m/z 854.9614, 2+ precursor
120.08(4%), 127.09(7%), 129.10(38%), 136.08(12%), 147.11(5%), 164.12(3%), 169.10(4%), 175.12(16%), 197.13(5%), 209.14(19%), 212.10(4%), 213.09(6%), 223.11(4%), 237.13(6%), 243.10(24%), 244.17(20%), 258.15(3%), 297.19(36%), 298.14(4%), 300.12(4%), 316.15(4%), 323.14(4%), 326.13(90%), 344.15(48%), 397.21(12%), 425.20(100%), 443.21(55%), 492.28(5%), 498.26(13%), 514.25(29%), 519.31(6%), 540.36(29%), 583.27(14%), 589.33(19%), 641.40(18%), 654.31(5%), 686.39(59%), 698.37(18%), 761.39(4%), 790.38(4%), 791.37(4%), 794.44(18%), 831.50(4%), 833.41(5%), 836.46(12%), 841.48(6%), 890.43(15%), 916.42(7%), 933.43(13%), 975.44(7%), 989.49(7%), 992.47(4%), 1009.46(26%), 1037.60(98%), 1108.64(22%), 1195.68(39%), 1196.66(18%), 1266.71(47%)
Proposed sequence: (+42.01)-AETVASAPVAETPAKPK
Confidence in the match: secure
Theoretical neutral mass: 1707.9043 Da | Precursor error: +2.3 ppm | Intensity explained: 71% | Bonds covered: 11 of 16 | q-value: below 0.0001 | Protein match: NADH dehydrogenase [ubiquinone] iron-sulfur protein 5 (DPMN_092186, A0A9D4R0R0) | Protein positions: 2-18
Annotation:
  147.11 y1 +K
  244.17 y2 +P
  540.36 y5 +PAK
  641.40 y6 +T
  841.48 y8 +AE
  1037.60 y10 +PV
  519.31 y10++
  1108.64 y11 +A
  1195.68 y12 +S
  1266.71 y13 +A
  243.10 b2 +(+42.01)-AE
  344.15 b3 +T
  443.21 b4 +V
  514.25 b5 +A
  129.10 y1-H2O
  589.33 y12-H2O++
  326.13 b3-H2O
  425.20 b4-H2O
  583.27 b6-H2O
  654.31 b7-H2O
  316.15 a3
  169.10 int(AP)
  197.13 int(PV)
  258.15 int(VAS)
  297.19 int(PAK)
  397.21 int(PVAE)
  498.26 int(PVAET)

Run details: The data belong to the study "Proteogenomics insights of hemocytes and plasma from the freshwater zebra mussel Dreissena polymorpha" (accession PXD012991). Derived from Dreissena polymorpha. Digestion protease: trypsin. Measured on Q Exactive.